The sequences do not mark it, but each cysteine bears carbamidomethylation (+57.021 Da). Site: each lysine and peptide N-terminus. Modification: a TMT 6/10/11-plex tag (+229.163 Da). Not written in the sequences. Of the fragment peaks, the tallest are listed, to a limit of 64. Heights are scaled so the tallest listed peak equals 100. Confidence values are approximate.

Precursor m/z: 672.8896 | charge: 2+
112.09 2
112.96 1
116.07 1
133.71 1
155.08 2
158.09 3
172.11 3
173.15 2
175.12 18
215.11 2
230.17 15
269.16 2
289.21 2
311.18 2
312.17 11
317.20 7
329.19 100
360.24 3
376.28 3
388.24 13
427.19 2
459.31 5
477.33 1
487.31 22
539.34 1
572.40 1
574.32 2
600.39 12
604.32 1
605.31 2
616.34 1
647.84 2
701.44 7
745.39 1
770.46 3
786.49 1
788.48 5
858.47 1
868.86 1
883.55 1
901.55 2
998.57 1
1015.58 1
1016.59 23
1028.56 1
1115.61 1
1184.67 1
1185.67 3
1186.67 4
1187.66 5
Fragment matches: y1 at 175.12, y3 at 329.19, y7 at 745.39, y8 at 858.47, b1 at 317.20, b2 at 388.24, b3 at 487.31, b4 at 600.39, b5 at 701.44, b6 at 788.48, b7 at 901.55, b8 at 1016.59, y1-NH3 at 158.09, y2-NH3 at 215.11, y3-H2O at 311.18, y3-NH3 at 312.17, y4-NH3 at 427.19, b6-H2O at 770.46, b7-H2O at 883.55, b8-H2O at 998.57, a1 at 289.21, a2 at 360.24, a3 at 459.31, a4 at 572.40, internal PG at 155.08, R-NH3 immonium at 112.09, intact tag at 230.17
ID: SAVITSLDPGR (99%)
PTMs: only the fixed ones; Error: +2.6 ppm; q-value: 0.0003; Protein: Tenascin-X (TNXB, P22105); Species: Homo sapiens; Stretches of unproven order: P9-G10

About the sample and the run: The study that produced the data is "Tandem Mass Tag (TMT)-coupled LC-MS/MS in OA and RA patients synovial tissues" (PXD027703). Biological source: Homo sapiens. Conditions of this sample: run type: fraction series; material: synovial tissue; mixed groups: rheumatoid arthritis pools and osteoarthritis pools; extract: high pH reversed-phase peptide fraction. The peptides come from proteins digested with trypsin. Instrument: Q Exactive, HCD.